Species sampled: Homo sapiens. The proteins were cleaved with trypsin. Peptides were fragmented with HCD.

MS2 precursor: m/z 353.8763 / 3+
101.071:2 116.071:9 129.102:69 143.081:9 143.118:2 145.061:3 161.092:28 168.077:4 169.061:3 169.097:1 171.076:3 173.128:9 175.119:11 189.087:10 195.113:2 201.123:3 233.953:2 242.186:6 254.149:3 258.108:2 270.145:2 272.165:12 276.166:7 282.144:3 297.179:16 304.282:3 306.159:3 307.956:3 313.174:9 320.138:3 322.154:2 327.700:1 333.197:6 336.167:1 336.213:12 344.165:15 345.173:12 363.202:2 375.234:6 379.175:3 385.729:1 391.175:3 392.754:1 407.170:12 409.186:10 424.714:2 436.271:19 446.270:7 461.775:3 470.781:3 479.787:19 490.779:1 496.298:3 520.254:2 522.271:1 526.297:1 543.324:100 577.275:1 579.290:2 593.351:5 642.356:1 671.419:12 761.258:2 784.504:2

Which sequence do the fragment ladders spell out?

Precursor (3+) at m/z 353.8763: neutral mass 1058.607 Da.

y-ion series, C-terminus onward, starting at 19.018 (water plus a proton):
y1 175.119: +156.101 = R
y2 276.166: +101.047 = T
y3 375.234: +99.068 = V
y4 446.270: +71.036 = A
y5 543.324: +97.054 = P
y6 671.419: +128.095 = K
y7 784.504: +113.085 = L/I
Mass difference, last y ion to MH+: 275.11 = a mass that would fit F + Q, or M(+15.99) + Q

That gives <275.11>LKPAVTR; these steps do not settle the rest. L is written for L/I.

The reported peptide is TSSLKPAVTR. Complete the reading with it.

275.11: TSS, 275.112 by calculation
Peptide mass: 1058.608 Da (calculated).

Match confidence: 99%
Peak labels:
- a2, 161.092
- int(PA), 169.097
- b2-H2O, 171.076
- int(SL-CO), 173.128
- y1, 175.119
- b2, 189.087
- int(SL), 201.123
- int(LK), 242.186
- b3-H2O, 258.108
- y5²⁺, 272.165
- y2, 276.166
- y6-NH3²⁺, 327.700
- y6²⁺, 336.213
- y3, 375.234
- y7²⁺, 392.754
- y8²⁺, 436.271
- y4, 446.270
- y9-H2O²⁺, 470.781
- y9²⁺, 479.787
- y5-NH3, 526.297
- y5, 543.324
- y6, 671.419
- y7, 784.504